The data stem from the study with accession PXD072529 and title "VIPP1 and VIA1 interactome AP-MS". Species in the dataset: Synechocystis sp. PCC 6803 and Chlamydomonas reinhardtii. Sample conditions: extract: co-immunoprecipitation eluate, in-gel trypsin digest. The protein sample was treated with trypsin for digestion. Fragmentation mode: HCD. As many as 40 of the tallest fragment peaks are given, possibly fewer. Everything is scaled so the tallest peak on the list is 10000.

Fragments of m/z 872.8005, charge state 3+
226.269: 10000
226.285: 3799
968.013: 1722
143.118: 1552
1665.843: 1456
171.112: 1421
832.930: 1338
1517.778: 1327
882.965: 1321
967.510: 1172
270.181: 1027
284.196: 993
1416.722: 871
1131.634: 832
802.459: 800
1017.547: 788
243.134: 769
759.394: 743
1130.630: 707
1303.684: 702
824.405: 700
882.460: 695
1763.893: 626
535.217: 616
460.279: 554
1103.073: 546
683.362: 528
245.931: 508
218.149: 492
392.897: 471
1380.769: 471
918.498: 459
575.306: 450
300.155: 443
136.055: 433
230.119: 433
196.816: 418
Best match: GLLEGNVGIVFTNGDLSQVKDEIAK (99%)
Error: -0.4 ppm
Explained intensity: 50%
Bonds covered: 13 of 24
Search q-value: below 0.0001
From protein: 60S acidic ribosomal protein P0 (CHLRE_12g520500v5, A8J5Z0)
Location: 88-112
Taxon: Chlamydomonas reinhardtii
Fragment matches: 143.118: a2; 171.112: b2; 218.149: y2; 270.181: int(VGI); 284.196: b3; 300.155: int(LEG); 460.279: y4; 575.306: y5; 683.362: b7; 759.394: y14²⁺; 802.459: y7; 824.405: y15-NH3²⁺; 832.930: y15²⁺; 882.460: y16²⁺; 882.965: y16²⁺ iso1; 967.510: y18²⁺; 968.013: y18²⁺ iso1; 1017.547: y9; 1130.630: y10; 1131.634: y10 iso1; 1416.722: y13; 1517.778: y14; 1763.893: y16